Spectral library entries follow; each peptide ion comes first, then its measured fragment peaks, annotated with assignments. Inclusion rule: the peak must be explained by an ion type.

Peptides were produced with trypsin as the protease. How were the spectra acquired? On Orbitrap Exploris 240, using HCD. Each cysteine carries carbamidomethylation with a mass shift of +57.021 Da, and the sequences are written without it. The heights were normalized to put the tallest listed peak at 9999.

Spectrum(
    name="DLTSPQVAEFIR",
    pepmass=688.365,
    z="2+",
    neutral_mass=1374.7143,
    ms2=[(175.119, 1472, "y(1)"), (201.124, 7448, "a(2)"), (229.119, 4592, "b(2)"), (312.155, 2926, "b(3)-18"), (325.188, 592, "int PQV"), (330.167, 1207, "b(3)"), (399.188, 1378, "b(4)-18"), (435.271, 918, "y(3)"), (471.759, 1222, "y(8)-17^2"), (480.272, 3547, "y(8)^2"), (523.784, 506, "y(9)^2"), (564.313, 1099, "y(4)"), (635.353, 2110, "y(5)"), (734.417, 3837, "y(6)"), (845.441, 718, "y(7)-17"), (862.479, 1652, "y(7)"), (959.531, 9999, "y(8)"), (1046.568, 4689, "y(9)"), (1147.627, 2336, "y(10)")]
)
P(correct): 0.99

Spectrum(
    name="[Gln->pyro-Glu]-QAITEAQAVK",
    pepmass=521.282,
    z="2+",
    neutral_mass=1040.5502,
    ms2=[(129.102, 4864, "y(1)-18"), (130.087, 3478, "y(1)-17"), (147.114, 6140, "y(1)"), (155.082, 2299, "a(2)"), (183.076, 1532, "b(2)"), (229.153, 2248, "y(2)-17"), (246.180, 2060, "y(2)"), (268.165, 3463, "a(3)"), (271.139, 1886, "int AQA"), (279.134, 876, "b(3)-17"), (299.170, 943, "int QAV"), (302.136, 2184, "int TEA"), (317.220, 1940, "y(3)"), (329.144, 789, "int EAQ"), (370.207, 829, "int AQAV"), (379.198, 2992, "b(4)-18"), (397.210, 2171, "b(4)"), (428.249, 815, "y(4)-17"), (445.272, 976, "y(4)"), (516.314, 9999, "y(5)"), (645.357, 5949, "y(6)"), (746.405, 7814, "y(7)")]
)
P(correct): 0.99